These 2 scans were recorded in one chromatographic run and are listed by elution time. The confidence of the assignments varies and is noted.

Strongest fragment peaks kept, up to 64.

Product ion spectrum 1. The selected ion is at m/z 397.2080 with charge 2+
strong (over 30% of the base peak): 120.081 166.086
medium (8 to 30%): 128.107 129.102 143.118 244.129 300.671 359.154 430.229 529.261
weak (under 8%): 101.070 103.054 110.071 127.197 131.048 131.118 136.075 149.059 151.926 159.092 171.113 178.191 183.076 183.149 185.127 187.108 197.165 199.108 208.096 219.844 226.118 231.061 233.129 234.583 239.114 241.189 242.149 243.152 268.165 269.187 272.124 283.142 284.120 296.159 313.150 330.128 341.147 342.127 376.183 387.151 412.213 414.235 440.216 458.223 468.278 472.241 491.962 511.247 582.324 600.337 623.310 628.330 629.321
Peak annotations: -
Suggested sequence: none found
Precursor neutral mass: 792.401 Da

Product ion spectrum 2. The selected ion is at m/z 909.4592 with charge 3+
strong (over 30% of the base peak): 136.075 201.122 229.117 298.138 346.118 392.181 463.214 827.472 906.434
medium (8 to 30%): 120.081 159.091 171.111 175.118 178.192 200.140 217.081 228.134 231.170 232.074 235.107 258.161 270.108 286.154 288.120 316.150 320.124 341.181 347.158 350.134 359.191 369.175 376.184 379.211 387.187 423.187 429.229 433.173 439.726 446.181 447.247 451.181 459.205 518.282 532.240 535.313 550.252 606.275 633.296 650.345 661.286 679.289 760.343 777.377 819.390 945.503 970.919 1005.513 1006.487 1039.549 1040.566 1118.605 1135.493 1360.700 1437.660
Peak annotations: -
Suggested sequence: no confident match
Precursor neutral mass: 2725.356 Da

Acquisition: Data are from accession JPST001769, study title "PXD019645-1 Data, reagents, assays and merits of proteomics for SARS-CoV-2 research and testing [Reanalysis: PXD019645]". Protease: trypsin. The peptides were measured on Orbitrap Fusion Lumos.